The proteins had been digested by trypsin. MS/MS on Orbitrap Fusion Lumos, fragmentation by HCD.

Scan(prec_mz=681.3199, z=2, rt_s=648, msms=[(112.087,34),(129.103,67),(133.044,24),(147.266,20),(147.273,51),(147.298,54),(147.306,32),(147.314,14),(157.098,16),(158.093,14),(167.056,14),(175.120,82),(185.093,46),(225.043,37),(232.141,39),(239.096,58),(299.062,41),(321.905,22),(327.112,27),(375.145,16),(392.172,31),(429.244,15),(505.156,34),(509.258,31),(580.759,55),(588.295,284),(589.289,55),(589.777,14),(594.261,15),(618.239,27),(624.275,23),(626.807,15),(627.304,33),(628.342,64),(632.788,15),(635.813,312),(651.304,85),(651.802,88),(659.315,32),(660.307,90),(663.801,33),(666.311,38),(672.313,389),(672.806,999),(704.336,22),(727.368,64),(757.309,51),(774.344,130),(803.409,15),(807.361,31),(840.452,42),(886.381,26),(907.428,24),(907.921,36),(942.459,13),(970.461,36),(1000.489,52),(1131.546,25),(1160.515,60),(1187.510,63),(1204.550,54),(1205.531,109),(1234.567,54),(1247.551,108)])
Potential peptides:
* PSC(cam)C(cam)LRPVC(cam)GR (confident, 99%)
Calculated mass: 1360.6162 Da
Precursor error: +6.6 ppm
Backbone bonds with an ion: 9 of 10
Order not shown by the fragments: P7-V8
Assigned peaks: prec-NH3 2+ = 672.81, prec-H2O 2+ = 672.31, y5 = 588.30, b6 = 774.34, y10-NH3 = 1247.55, y1 = 175.12, y6-NH3 = 727.37, b10 = 1187.51, y9-NH3 = 1160.52, y9-NH3 2+ = 580.76, y8-NH3 = 1000.49, b6-NH3 = 757.31, b2 = 185.09, y7-NH3 = 840.45, y2 = 232.14, b8 = 970.46, b4 = 505.16, Imm-R-NH3 = 112.09, y3 = 392.17, y8 2+ = 509.26, b5 = 618.24, b3-H2O = 327.11, Imm-C(cam) = 133.04, y10-NH3 2+ = 624.28, y3-NH3 = 375.15, a2 = 157.10, y7 2+ = 429.24, b10 2+ = 594.26, y10 2+ = 632.79, y1-NH3 = 158.09